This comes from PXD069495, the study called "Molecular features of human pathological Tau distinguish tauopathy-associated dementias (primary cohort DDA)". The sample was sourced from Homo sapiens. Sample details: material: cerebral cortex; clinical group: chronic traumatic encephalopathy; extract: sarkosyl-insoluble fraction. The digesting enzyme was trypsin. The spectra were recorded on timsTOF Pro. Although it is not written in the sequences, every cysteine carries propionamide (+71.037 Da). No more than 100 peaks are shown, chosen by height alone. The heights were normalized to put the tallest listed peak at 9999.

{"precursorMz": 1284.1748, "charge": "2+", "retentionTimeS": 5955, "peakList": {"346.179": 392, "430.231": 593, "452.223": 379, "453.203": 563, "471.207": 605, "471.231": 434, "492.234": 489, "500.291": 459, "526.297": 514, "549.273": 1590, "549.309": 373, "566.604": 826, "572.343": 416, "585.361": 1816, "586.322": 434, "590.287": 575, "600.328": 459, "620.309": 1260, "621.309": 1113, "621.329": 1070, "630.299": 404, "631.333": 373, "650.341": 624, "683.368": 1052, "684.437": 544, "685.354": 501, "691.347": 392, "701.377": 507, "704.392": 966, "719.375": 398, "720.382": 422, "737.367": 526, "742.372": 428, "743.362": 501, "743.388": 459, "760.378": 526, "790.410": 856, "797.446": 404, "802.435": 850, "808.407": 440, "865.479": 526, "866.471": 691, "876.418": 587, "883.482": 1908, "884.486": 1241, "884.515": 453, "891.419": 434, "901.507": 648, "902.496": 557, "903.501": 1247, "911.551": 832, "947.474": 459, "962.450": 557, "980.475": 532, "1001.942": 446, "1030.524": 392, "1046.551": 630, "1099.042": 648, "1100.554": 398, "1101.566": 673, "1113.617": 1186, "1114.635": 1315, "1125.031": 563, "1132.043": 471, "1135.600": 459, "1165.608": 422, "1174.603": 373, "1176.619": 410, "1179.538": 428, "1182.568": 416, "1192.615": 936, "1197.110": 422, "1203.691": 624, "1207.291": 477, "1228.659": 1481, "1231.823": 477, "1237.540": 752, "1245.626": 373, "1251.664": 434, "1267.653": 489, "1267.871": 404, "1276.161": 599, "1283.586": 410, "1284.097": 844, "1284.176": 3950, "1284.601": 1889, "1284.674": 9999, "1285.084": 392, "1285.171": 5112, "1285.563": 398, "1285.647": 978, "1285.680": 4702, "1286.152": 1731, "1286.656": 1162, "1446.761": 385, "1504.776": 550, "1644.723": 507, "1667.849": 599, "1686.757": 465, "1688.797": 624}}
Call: LVSATAGTTVYGAFDPLLAVADICK
Probability: 99%
Modifications: only the fixed ones
Molecular formula: C116H187N27O36S
Theoretical neutral mass: 2566.3353 Da
Error: -0.1 ppm
Backbone bonds with an ion: 14 of 24
Taxon: Homo sapiens
Neutral mass: 2566.335 Da
Peak assignments:
* 1284.674 = precursor²⁺ M+1
* 1285.171 = precursor²⁺ M+2
* 1285.680 = precursor²⁺ M+3
* 1284.176 = precursor²⁺
* 883.482 = b10-H2O
* 549.273 = y4
* 1228.659 = y11
* 620.309 = y5
* 903.501 = y8
* 884.486 = b10-H2O M+1
* 1113.617 = y10
* 683.368 = b8-H2O
* 1192.615 = b13
* 790.410 = y7
* 802.435 = b9
* 901.507 = b10
* 1099.042 = y21²⁺
* 1046.551 = b11-H2O
* 701.377 = b8
* 600.328 = b7
* 743.388 = y14-H2O²⁺
* 572.343 = a7
* 719.375 = y6
* 1446.761 = y13
* 1174.603 = b13-H2O